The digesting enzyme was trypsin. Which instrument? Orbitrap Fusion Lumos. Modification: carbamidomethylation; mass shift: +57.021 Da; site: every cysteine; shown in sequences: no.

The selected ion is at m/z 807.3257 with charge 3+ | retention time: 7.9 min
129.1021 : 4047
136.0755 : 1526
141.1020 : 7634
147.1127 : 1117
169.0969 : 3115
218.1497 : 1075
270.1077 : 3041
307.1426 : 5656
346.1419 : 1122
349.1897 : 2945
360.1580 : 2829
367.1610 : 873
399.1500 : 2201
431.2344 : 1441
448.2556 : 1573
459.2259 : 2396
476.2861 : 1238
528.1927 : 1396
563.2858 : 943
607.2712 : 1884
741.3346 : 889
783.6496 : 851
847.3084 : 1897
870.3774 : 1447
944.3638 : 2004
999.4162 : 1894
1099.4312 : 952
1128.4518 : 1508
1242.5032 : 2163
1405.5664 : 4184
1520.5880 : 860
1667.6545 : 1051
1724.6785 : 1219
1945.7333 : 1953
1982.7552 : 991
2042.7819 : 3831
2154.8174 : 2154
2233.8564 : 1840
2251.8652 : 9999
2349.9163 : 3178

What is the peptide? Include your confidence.
APPGDEEGFDYNEEERYDCK
ID confidence: 0.99
Lower-ranked matches: -

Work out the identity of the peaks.
129.10	y1-H2O
136.08	Imm-Y
141.10	a2
147.11	y1
169.10	b2
270.11	PGD internal
307.14	y2
367.16	PPGD internal
399.15	PGDE internal
528.19	PGDEE internal
741.33	y5
783.65	y19^3+
870.38	y6
999.42	y7
1128.45	y8
1242.50	y9
1405.57	y10
1520.59	y11
1667.65	y12
1724.68	y13
1982.76	y15
2154.82	y17
2233.86	y18-H2O
2251.87	y18